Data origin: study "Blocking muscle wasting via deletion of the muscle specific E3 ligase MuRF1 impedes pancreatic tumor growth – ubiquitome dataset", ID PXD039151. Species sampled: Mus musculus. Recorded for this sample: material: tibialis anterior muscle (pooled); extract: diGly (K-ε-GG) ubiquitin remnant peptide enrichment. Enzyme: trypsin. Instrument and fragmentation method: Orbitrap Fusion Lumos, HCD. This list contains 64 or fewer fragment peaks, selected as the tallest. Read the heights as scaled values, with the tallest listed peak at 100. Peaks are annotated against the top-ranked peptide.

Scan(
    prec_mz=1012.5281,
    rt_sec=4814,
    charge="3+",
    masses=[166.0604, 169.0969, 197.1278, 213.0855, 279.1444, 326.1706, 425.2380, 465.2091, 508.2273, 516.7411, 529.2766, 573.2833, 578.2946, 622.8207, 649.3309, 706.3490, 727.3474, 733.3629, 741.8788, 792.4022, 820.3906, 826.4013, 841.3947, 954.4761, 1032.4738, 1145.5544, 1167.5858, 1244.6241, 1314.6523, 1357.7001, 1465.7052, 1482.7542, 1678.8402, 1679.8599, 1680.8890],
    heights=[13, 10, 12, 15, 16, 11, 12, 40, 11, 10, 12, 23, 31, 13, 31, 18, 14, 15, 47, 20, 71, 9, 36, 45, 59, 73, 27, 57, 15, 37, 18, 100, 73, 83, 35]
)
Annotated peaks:
166.0604,b1
169.0969,internal PA
197.1278,internal PV
213.0855,internal PD
279.1444,b2
326.1706,internal PDL
425.2380,internal PDLV
465.2091,b4
508.2273,b10-17^2
516.7411,b10^2
529.2766,internal PAFNV
573.2833,b11^2
578.2946,b5
622.8207,b12^2
649.3309,b6
706.3490,b7
727.3474,y8
733.3629,y15-17^2
741.8788,y15^2
792.4022,a8
820.3906,b8
841.3947,y9
954.4761,y10
1032.4738,b10
1145.5544,b11
1167.5858,y12
1244.6241,b12
1314.6523,y13
1357.7001,b13
1465.7052,y15-17
1482.7542,y15
1678.8402,y17
Proposed peptide: (+27.99)-HIADLAGNPDLVLPVPAFNVINGGSHAGNK
Probability: 0.75
Measured neutral mass: 3034.562 Da